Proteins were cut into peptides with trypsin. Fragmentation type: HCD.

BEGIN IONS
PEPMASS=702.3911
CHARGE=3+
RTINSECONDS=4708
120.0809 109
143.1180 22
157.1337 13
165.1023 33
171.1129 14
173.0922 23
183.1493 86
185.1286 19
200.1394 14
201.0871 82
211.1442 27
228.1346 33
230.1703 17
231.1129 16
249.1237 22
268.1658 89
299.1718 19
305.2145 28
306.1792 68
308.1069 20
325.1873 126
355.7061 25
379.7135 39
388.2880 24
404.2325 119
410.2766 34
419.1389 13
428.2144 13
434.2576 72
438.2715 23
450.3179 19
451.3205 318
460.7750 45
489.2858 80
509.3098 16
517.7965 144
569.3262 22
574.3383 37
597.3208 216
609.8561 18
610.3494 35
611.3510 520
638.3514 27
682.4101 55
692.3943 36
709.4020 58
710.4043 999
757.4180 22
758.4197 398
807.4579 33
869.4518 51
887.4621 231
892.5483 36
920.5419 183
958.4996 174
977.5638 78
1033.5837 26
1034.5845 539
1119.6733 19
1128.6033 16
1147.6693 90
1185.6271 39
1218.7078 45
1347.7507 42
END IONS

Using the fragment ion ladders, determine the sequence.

Charge 3+ and m/z 702.3911 put the neutral mass of the precursor at 2104.151 Da.

y ladder as read from the C-terminus, with water plus a proton (19.018) as the base:
y1 451.3205: +432.3027 = K(+304.21)
y2 611.3510: +160.0305 = C(+57.02)
y3 758.4197: +147.0687 = F
y4 887.4621: +129.0424 = E
y5 958.4996: +71.0375 = A
y7 1128.6033: +170.1037 = a gap that fits A + V, or G + L/I (order open)
y8 1185.6271: +57.0238 = G
Last y ion to whole peptide (MH+): 919.53 = an unassigned stretch

b ladder, starting at 1.007 for a proton, read from the N-terminus:
b1 434.2576: +433.2503 = E with the terminal +304.21
b2 597.3208: +163.0632 = Y
b3 710.4043: +113.0835 = L/I
b4 807.4579: +97.0536 = P
b5 920.5419: +113.0840 = L/I
b6 977.5638: +57.0219 = G
b7 1034.5845: +57.0207 = G
b8 1147.6693: +113.0848 = L/I
b9 1218.7078: +71.0385 = A
b10 1347.7507: +129.0429 = E
Spacing between the final b ion and MH+ minus water: 739.40 = an unassigned stretch

Sequence matched: [TMTpro]-EYLPIGGLAEFC[Carbamidomethyl]K[TMTpro] (theoretical mass 2104.152 Da). Caveat: nothing in these steps tells L from I.

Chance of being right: 0.99
Ion assignments: {"710.4043": "b3", "1034.5845": "b7", "611.3510": "y2", "758.4197": "y3", "451.3205": "y1", "887.4621": "y4", "597.3208": "b2", "920.5419": "b5", "958.4996": "y5", "325.1873": "int PIGG", "120.0809": "imm F", "1147.6693": "b8", "268.1658": "int PIG", "183.1493": "int LP-CO", "201.0871": "int AE", "977.5638": "b6", "434.2576": "b1", "306.1792": "y2²⁺", "682.4101": "a3", "869.4518": "y4-H2O", "1218.7078": "b9", "1347.7507": "b10", "379.7135": "y3²⁺", "1185.6271": "y8", "892.5483": "a5", "692.3943": "b3-H2O", "807.4579": "b4", "228.1346": "int IGG", "305.2145": "tag ion", "211.1442": "int LP", "438.2715": "int PIGGL", "173.0922": "int AE-CO", "143.1180": "int IG-CO", "569.3262": "a2", "308.1069": "int FC[Carbamidomethyl]", "185.1286": "int LA", "1119.6733": "a8", "299.1718": "int GGLA", "1128.6033": "y7", "509.3098": "int PIGGLA", "171.1129": "int IG", "157.1337": "int LA-CO"}